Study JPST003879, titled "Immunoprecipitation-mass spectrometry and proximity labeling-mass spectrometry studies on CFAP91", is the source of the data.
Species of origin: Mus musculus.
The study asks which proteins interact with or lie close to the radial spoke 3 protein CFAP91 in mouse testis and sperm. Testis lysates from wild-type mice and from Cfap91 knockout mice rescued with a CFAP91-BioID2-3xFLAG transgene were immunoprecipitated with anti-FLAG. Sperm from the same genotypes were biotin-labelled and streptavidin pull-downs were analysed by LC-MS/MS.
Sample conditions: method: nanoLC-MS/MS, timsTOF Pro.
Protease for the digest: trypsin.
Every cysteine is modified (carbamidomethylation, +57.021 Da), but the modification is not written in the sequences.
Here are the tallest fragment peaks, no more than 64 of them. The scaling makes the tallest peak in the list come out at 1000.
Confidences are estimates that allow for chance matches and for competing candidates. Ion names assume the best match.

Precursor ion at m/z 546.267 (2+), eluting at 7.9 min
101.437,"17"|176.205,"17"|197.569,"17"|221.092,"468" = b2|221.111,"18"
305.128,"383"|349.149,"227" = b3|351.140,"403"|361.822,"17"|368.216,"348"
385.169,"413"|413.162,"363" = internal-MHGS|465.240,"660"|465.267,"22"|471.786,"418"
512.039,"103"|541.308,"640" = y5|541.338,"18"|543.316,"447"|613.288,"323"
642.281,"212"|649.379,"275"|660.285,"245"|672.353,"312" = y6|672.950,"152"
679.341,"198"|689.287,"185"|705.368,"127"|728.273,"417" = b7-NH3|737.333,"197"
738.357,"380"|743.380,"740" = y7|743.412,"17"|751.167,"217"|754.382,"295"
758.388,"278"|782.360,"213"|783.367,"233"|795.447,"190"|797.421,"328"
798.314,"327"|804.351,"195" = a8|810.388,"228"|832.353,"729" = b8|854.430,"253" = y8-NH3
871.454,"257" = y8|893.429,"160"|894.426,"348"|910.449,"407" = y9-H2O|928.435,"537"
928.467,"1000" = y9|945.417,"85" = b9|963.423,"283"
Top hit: YGQAMHGSLK (99%)
Chemical formula: C47H74N14O14S | Calculated mass: 1090.5230 Da | Explained intensity: 40% | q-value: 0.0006 | Taxon: Mus musculus | Measured neutral mass: 1090.519 Da